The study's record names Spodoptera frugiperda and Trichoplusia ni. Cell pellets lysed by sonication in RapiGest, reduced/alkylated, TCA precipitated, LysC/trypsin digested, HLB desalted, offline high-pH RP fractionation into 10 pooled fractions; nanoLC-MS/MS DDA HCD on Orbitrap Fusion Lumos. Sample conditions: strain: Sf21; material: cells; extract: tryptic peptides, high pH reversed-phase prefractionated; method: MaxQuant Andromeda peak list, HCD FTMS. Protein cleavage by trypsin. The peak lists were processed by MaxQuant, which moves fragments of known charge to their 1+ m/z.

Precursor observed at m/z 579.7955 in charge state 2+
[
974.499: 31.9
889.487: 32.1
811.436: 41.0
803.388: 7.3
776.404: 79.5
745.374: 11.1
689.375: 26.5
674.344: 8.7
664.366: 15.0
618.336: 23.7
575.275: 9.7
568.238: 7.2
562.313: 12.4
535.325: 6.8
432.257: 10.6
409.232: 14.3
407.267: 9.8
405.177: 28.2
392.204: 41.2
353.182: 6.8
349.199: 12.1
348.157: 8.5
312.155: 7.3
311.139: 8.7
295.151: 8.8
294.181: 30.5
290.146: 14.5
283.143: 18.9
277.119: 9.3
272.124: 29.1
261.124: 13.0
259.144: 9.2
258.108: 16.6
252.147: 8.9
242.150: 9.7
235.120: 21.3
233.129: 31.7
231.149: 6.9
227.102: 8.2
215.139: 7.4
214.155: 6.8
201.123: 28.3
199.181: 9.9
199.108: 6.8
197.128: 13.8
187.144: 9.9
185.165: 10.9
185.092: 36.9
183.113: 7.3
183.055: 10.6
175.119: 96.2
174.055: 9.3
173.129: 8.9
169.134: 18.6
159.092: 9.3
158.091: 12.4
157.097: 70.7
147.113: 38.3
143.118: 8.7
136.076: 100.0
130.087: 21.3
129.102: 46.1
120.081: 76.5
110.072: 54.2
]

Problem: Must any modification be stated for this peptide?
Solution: No modification to report.

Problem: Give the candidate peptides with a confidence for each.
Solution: SPYFEQIFK 99%

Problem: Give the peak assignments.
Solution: 120.081 Imm-F, 129.102 y1-H2O, 130.087 y1-NH3, 136.076 Imm-Y, 147.113 y1, 157.097 a2, 185.092 b2, 294.181 y2, 348.157 b3, 405.177 int. FEQ, 407.267 y3, 535.325 y4, 568.238 int. YFEQ, 664.366 y5, 811.436 y6, 974.499 y7

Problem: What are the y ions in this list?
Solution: y1, y2, y3, y4, y5, y6 and y7.